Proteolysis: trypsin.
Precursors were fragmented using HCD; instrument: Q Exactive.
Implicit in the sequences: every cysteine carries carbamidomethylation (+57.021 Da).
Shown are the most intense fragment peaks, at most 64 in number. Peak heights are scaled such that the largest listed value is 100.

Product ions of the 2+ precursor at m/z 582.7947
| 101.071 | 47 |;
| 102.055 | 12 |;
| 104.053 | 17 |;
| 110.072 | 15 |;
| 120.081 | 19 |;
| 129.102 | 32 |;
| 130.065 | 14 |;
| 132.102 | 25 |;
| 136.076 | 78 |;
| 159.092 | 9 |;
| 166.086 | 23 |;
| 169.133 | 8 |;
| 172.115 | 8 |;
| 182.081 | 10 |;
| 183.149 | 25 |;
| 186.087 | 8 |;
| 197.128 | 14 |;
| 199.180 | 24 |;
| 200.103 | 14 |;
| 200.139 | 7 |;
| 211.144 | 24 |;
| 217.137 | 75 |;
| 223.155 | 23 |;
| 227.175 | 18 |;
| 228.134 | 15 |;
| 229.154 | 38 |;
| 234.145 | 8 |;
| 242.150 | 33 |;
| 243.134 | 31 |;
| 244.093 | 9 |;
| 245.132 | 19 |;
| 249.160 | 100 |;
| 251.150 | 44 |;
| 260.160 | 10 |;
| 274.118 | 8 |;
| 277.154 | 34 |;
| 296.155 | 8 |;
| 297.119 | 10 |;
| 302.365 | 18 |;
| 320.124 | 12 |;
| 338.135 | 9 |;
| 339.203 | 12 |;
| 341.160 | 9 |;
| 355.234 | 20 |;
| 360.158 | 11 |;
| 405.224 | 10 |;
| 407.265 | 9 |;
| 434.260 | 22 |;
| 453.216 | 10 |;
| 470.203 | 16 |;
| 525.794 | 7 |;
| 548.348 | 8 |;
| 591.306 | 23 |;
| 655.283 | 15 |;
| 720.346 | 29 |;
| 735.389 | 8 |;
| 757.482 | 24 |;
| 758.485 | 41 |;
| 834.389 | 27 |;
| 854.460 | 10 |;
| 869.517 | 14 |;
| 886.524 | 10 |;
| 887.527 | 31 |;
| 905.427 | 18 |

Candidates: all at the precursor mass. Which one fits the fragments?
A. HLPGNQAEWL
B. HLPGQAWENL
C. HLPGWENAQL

C. Count of matched b and y ions: 3 for A, 3 for B and 10 for C.

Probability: 99%
Labelled peaks:
Imm-Q: 101.071
Imm-E: 102.055
Imm-H: 110.072
y1: 132.102
Imm-W: 159.092
a2: 223.155
y2-H2O: 242.150
y2-NH3: 243.134
b2: 251.150
y2: 260.160
b5++: 296.155
PGW internal: 341.160
b4: 405.224
b8++: 453.216
PGWE internal: 470.203
b5: 591.306
PGWENA internal: 655.283
b6: 720.346
b7: 834.389
b8: 905.427